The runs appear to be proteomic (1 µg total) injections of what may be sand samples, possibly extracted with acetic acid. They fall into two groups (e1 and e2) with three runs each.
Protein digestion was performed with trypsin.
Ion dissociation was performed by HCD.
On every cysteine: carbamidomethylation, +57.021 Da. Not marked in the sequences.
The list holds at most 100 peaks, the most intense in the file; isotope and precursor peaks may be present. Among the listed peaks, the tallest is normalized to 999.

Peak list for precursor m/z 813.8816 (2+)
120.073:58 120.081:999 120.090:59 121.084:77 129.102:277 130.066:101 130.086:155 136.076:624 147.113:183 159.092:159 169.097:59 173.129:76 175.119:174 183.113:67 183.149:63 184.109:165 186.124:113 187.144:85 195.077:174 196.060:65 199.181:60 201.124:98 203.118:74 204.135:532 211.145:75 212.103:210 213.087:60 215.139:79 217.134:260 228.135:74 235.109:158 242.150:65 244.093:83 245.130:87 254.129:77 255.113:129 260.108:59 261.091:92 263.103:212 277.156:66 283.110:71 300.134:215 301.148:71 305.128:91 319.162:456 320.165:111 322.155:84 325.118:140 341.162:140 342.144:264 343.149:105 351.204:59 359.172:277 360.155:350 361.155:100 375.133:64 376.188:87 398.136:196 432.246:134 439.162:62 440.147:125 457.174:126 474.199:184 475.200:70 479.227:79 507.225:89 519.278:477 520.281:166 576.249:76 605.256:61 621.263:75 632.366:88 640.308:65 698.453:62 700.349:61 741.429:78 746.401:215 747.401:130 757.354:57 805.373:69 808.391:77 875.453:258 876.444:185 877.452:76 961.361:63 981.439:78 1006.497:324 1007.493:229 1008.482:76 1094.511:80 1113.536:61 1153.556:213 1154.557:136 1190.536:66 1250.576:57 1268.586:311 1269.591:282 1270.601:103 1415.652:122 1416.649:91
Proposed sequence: NPFDFMENISIDGK (99%)
Modified residues: none
Formula: C72H107N17O24S
Monoisotopic mass: 1625.7396 Da
Precursor mass error: +5.6 ppm
Intensity explained: 68%
Backbone bonds with an ion: 12 of 13
Neutral mass: 1625.749 Da
Order not fixed by the main ion series: N1-P2
Ions assigned:
mz,ion
120.081,imm F
121.084,imm F isotope
129.102,y1-H2O
130.086,y1-NH3
147.113,y1
173.129,int. IS-CO
183.113,int. IS-H2O
184.109,a2
186.124,y2-H2O
195.077,b2-NH3
201.124,int. IS
204.135,y2
212.103,b2
217.134,int. PF-CO
228.135,int. NI
235.109,int. FD-CO
244.093,int. EN
245.130,int. PF
261.091,int. ME
263.103,int. FD
301.148,y3-H2O
319.162,y3
320.165,y3 isotope
341.162,b3-H2O
342.144,b3-NH3
343.149,b3-NH3 isotope
359.172,b3
360.155,int. PFD
361.155,int. PFD isotope
375.133,int. MEN
432.246,y4
457.174,b4-NH3
474.199,b4
475.200,b4 isotope
507.225,int. PFDF
519.278,y5
520.281,y5 isotope
621.263,b5
632.366,y6
746.401,y7
747.401,y7 isotope
875.453,y8
1006.497,y9
1007.493,y9 isotope
1153.556,y10
1154.557,y10 isotope
1250.576,y11-H2O
1268.586,y11
1269.591,y11 isotope
1270.601,y11 2nd isotope
1415.652,y12
1416.649,y12 isotope